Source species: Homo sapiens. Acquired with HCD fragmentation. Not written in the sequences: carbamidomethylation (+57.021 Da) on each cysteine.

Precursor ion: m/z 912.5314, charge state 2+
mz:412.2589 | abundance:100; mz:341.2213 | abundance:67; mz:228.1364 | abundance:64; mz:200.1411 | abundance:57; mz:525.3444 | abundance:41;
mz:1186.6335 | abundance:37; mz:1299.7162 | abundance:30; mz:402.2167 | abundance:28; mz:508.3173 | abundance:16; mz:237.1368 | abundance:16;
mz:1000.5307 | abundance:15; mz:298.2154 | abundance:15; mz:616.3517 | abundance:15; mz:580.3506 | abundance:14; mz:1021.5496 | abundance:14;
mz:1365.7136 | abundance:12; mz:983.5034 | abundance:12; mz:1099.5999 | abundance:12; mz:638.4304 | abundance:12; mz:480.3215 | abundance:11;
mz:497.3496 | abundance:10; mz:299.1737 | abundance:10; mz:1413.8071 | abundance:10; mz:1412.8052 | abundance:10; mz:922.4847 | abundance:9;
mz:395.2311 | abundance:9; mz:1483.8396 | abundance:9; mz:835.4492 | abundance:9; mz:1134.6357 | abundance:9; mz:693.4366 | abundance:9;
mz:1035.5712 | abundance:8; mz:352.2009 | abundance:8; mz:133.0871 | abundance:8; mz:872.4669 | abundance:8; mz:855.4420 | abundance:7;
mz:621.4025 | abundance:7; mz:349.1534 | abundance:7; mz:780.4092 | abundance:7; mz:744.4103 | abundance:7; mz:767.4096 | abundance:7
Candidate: NILAILSVQQQTIHVF (firm)
Modified residues: none
Chemical formula: C84H138N22O23
Calculated monoisotopic mass: 1823.0305 Da
Backbone bonds with an ion: 11 of 15
Organism: Homo sapiens
Precursor neutral mass: 1823.048 Da
Explained peaks:
mz:412.2589 | abundance:100 | ann:b4; mz:341.2213 | abundance:67 | ann:b3; mz:228.1364 | abundance:64 | ann:b2; mz:200.1411 | abundance:57 | ann:a2; mz:525.3444 | abundance:41 | ann:b5;
mz:1186.6335 | abundance:37 | ann:y10; mz:1299.7162 | abundance:30 | ann:y11; mz:402.2167 | abundance:28 | ann:y3; mz:508.3173 | abundance:16 | ann:b5-NH3; mz:237.1368 | abundance:16 | ann:int HV;
mz:1000.5307 | abundance:15 | ann:y8; mz:298.2154 | abundance:15 | ann:int ILA; mz:616.3517 | abundance:15 | ann:y5; mz:580.3506 | abundance:14 | ann:n/a; mz:1021.5496 | abundance:14 | ann:n/a;
mz:1365.7136 | abundance:12 | ann:n/a; mz:983.5034 | abundance:12 | ann:y8-NH3; mz:1099.5999 | abundance:12 | ann:y9; mz:638.4304 | abundance:12 | ann:b6; mz:480.3215 | abundance:11 | ann:n/a;
mz:497.3496 | abundance:10 | ann:a5; mz:299.1737 | abundance:10 | ann:n/a; mz:1413.8071 | abundance:10 | ann:y12 isotope; mz:1412.8052 | abundance:10 | ann:y12; mz:922.4847 | abundance:9 | ann:n/a;
mz:395.2311 | abundance:9 | ann:b4-NH3; mz:1483.8396 | abundance:9 | ann:y13; mz:835.4492 | abundance:9 | ann:n/a; mz:1134.6357 | abundance:9 | ann:n/a; mz:693.4366 | abundance:9 | ann:n/a;
mz:1035.5712 | abundance:8 | ann:n/a; mz:352.2009 | abundance:8 | ann:int TIH; mz:133.0871 | abundance:8 | ann:n/a; mz:872.4669 | abundance:8 | ann:y7; mz:855.4420 | abundance:7 | ann:y7-NH3;
mz:621.4025 | abundance:7 | ann:b6-NH3; mz:349.1534 | abundance:7 | ann:n/a; mz:780.4092 | abundance:7 | ann:n/a; mz:744.4103 | abundance:7 | ann:y6; mz:767.4096 | abundance:7 | ann:n/a